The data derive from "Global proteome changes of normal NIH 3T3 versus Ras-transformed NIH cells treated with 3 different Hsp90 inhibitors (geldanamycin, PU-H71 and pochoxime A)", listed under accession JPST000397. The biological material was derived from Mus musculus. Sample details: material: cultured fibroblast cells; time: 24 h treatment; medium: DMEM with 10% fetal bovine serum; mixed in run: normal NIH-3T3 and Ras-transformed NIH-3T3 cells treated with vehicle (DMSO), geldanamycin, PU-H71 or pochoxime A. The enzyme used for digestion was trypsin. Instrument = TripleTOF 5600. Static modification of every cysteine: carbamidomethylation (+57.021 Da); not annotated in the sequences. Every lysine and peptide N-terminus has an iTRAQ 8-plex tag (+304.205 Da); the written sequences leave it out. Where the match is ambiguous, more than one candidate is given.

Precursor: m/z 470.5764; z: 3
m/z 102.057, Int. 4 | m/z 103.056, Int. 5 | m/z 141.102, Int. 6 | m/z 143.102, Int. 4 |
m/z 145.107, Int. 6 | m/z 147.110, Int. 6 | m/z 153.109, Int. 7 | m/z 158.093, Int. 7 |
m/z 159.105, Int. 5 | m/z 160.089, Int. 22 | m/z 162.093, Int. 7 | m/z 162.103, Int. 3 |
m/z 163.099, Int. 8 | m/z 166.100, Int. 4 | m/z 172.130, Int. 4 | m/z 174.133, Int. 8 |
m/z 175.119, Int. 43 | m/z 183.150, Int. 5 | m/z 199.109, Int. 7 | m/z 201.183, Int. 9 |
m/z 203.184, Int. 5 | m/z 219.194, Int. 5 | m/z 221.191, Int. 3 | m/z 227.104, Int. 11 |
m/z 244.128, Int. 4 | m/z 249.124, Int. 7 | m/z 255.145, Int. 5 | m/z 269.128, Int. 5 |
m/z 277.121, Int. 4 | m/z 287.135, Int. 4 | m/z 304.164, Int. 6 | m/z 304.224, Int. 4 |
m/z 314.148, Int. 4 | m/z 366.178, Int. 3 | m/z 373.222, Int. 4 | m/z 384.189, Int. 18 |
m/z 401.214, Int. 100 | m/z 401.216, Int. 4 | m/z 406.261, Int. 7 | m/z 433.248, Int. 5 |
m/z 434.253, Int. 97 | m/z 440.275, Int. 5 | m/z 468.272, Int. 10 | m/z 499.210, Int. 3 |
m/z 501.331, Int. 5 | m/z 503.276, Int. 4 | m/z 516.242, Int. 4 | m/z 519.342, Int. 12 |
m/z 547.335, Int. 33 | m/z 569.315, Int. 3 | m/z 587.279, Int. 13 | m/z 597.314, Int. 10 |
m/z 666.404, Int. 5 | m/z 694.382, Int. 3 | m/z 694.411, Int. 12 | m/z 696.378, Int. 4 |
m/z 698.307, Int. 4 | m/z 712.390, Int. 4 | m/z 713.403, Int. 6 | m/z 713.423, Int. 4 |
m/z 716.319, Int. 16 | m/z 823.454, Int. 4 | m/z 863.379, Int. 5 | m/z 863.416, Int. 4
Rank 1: ELFEADPER
Confidence: very high, 99%
PTMs: only the fixed ones | Elemental formula: C55[13C]7H96N15[15N]O21 | Calculated monoisotopic mass: 1408.7141 Da | Precursor mass error: -4.8 ppm | Intensity explained: 63% | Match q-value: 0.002 | Precursor neutral mass: 1408.707 Da | Stretches of unproven order: none
Assignments:
mz,ion
175.119,y1
304.164,y2
401.214,y3
516.242,y4
587.279,y5
716.319,y6
863.379,y7
434.253,b1
547.335,b2
694.411,b3
823.454,b4
158.093,y1-17
287.135,y2-17
384.189,y3-17
499.210,y4-17
698.307,y6-18
406.261,a1
519.342,a2
666.404,a3
199.109,int PE-28
227.104,int PE